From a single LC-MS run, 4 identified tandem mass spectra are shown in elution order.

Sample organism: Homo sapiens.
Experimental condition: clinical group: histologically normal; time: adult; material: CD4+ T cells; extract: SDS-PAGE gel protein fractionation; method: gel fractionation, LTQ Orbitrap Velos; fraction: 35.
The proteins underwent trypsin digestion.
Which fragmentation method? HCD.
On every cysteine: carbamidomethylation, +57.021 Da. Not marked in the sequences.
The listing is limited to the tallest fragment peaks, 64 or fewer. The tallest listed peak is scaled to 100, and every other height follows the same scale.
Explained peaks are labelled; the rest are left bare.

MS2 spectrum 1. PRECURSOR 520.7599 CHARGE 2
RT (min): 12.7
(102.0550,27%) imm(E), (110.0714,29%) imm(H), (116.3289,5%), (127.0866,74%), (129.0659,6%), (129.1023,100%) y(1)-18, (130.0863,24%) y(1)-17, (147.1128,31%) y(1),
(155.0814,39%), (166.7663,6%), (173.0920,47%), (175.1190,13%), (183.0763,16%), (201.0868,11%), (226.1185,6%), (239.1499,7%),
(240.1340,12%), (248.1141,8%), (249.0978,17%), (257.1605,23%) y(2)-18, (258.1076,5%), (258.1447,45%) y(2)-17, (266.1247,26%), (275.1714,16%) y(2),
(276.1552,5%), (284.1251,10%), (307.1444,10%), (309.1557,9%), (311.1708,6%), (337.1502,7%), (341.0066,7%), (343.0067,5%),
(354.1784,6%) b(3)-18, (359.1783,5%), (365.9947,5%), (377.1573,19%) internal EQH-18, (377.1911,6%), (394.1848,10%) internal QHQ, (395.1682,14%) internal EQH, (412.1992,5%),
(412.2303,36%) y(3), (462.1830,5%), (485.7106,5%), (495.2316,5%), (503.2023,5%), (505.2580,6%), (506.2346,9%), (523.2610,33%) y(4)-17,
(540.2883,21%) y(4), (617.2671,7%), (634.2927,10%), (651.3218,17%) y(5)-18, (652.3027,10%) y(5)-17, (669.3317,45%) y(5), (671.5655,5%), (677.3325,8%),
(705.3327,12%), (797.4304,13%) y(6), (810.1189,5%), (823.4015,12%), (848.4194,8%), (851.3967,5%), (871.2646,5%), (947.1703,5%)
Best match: (carb)-EAKEQHQK (good, 95%); alternatively EAK(carb)EQHQK (speculative, 5%)
The doubt is over which residue is modified.
Protein match: Glucosidase 2 subunit beta (PRKCSH, P14314); Residues: 189-196

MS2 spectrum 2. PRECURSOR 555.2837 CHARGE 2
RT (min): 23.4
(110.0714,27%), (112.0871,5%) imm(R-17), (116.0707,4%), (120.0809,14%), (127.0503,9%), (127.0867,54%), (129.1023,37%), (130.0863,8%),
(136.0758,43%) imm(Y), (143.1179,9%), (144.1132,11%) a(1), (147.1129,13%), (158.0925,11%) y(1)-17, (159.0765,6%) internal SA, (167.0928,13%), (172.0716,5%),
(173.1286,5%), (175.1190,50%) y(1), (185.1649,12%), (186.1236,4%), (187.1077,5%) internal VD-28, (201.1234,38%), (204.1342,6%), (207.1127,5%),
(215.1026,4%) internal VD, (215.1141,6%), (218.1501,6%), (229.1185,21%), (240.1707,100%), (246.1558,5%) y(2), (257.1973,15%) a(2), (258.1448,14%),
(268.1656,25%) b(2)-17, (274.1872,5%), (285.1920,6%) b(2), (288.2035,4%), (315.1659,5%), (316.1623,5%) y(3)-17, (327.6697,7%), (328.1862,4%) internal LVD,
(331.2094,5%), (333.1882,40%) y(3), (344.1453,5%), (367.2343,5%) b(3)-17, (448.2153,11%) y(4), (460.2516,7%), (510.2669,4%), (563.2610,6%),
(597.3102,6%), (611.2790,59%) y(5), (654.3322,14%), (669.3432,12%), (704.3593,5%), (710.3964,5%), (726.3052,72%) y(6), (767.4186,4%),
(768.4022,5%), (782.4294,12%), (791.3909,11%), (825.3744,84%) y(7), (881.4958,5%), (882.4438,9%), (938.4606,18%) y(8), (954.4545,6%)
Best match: (carb)-KLVDYDSAR (firm, 99%)

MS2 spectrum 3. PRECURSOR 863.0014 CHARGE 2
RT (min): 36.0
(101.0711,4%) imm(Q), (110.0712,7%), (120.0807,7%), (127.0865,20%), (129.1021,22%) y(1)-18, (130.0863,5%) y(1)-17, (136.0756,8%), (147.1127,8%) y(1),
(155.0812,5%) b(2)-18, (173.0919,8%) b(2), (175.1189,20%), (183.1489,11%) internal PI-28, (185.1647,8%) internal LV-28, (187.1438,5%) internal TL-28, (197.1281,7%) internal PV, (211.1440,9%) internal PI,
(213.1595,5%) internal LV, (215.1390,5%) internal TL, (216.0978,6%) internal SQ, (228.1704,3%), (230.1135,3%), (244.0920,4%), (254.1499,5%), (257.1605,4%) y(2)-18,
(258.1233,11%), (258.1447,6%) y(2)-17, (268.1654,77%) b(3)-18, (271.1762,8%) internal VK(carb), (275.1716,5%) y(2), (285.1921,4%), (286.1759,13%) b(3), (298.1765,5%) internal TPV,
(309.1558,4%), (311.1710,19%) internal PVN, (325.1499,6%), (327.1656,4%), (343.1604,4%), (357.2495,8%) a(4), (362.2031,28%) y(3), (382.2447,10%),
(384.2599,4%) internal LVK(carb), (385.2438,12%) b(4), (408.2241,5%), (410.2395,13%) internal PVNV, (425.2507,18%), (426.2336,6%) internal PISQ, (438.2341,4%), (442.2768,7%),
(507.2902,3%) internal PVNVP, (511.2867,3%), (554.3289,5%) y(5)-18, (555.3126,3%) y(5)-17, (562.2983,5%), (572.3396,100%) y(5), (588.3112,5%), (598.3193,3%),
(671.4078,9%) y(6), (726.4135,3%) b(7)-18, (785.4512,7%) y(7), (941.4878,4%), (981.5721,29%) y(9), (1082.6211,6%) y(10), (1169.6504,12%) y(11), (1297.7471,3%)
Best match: ATLVK(carb)STPVNVPISQK (good, 85%); alternatively (carb)-ATLVKSTPVNVPISQK (speculative, 15%)
The doubt is over which residue is modified.
Protein match: Programmed cell death 6-interacting protein (PDCD6IP, Q8WUM4); Residues: 335-350

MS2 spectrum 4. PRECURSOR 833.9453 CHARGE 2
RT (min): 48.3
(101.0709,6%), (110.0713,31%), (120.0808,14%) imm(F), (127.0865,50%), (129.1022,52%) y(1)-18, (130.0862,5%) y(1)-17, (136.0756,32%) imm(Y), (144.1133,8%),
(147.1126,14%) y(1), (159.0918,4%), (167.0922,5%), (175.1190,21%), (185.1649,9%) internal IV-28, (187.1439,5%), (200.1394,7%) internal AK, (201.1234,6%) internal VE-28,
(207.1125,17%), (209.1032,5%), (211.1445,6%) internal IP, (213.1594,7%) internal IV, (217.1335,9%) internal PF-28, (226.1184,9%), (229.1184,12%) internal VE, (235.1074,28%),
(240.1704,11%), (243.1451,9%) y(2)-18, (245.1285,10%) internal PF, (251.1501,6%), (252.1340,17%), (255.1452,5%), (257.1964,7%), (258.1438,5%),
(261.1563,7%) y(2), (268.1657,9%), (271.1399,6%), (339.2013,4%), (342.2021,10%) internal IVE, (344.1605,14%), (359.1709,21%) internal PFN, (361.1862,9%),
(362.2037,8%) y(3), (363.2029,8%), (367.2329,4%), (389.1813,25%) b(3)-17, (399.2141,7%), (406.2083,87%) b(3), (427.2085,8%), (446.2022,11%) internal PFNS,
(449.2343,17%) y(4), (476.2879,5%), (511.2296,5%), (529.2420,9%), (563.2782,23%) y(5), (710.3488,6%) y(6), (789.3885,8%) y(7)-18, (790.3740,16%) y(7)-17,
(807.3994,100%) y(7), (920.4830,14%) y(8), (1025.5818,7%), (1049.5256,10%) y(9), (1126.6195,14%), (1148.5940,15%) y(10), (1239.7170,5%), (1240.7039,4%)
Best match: (carb)-YAKIVEIPFNSTNK (good, 85%); alternatively YAK(carb)IVEIPFNSTNK (speculative, 10%)
The doubt is over which residue is modified.
Protein match: Sodium/potassium-transporting ATPase subunit alpha-1 (ATP1A1, P05023); Residues: 474-487